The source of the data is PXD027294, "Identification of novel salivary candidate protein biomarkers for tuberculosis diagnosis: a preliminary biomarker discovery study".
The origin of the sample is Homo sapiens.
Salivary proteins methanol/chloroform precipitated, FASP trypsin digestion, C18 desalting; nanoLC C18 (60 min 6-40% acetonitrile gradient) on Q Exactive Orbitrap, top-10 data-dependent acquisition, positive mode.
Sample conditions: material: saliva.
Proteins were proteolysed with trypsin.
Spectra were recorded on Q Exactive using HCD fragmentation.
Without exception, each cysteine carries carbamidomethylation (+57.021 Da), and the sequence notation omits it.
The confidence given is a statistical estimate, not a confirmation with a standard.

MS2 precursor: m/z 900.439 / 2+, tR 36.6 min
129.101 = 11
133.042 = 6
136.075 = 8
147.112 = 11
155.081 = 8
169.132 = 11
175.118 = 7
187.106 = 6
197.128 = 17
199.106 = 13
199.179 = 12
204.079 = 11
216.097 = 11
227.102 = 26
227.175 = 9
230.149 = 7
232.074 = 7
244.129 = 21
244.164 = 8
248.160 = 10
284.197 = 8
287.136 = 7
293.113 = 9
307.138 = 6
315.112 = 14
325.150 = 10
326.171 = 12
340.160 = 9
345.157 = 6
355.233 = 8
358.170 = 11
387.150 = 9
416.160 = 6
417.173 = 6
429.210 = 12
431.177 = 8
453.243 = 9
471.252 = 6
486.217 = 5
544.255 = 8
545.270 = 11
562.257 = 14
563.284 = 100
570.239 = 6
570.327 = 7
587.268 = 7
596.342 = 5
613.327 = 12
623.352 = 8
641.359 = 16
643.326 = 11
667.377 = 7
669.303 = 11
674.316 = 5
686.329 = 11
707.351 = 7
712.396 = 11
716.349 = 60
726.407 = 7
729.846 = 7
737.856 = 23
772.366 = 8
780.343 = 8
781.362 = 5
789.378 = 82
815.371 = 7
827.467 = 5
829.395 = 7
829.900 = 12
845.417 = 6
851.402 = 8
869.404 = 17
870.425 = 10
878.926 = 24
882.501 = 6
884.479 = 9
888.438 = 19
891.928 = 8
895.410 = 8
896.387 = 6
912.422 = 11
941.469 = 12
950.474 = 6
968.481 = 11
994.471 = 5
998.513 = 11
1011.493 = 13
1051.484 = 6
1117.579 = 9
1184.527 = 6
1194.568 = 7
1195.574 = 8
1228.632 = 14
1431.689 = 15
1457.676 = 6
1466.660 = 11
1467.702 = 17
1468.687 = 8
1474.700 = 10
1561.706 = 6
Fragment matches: 789.378 = y7; 888.438 = y8; 707.351 = y13^2+; 387.150 = b4; 486.217 = b5; 686.329 = b7; 912.422 = b9; 1011.493 = b10; 197.128 = y2-H2O; 772.366 = y7-NH3; 870.425 = y8-H2O; 244.129 = a3; 891.928 = precursor-NH3^2+
Match: GDVDVSLPEVEGEMKVP
Probability correct: 75%
Precursor neutral mass: 1798.863 Da